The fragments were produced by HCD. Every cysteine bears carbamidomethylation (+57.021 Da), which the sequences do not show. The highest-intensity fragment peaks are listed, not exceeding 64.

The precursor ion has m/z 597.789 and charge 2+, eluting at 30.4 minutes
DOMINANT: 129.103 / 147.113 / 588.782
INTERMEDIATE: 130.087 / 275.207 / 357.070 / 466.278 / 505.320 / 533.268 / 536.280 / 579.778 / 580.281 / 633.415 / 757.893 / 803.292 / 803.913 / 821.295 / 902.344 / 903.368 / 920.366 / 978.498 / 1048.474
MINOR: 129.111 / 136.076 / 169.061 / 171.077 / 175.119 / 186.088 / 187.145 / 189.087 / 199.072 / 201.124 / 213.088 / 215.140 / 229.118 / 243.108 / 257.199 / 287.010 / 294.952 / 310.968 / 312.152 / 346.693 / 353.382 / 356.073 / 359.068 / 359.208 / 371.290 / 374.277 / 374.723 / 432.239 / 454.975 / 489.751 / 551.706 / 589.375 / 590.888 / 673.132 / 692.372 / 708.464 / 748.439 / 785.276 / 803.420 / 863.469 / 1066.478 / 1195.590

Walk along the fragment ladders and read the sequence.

Neutral precursor mass: 1193.563 Da, from m/z 597.789 at charge 2+.

y-ion series, C-terminus onward, starting at 19.018 (water plus a proton):
y1 147.113: +128.095 = K
y2 275.207: +128.094 = K
y3 374.277: +99.070 = V
y4 505.320: +131.043 = M
y5 633.415: +128.095 = K
y6 748.439: +115.024 = D
y7 863.469: +115.030 = D
y8 978.498: +115.029 = D
Taking the last y ion from MH+ leaves 216.07 = tentatively D + T, or E + S, order unknown

b series, read from the N-terminus, starting from a proton (1.007):
b? 821.295: +820.288 = a gap of unknown composition
b? 920.366: +99.071 = V
b? 1048.474: +128.108 = K
Whole peptide (MH+, less water) minus the last b ion: 128.09 = K

These singly charged ions give only part of the sequence: <gap 216.07>DDDKMVKK.

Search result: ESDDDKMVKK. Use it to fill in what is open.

The gap of 216.07 is ES, calculated 216.075.
The peptide's calculated mass is 1193.560 Da.

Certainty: confident
Ions assigned: 147.113 is y1 | 275.207 is y2 | 374.277 is y3 | 505.320 is y4 | 633.415 is y5 | 748.439 is y6 | 374.723 is y6^2 | 863.469 is y7 | 432.239 is y7^2 | 978.498 is y8 | 489.751 is y8^2 | 533.268 is y9^2 | 821.295 is b7 | 920.366 is b8 | 1048.474 is b9 | 129.103 is y1-18 | 130.087 is y1-17 | 257.199 is y2-18 | 199.072 is b2-18 | 803.292 is b7-18 | 189.087 is a2 | 588.782 is p-18^2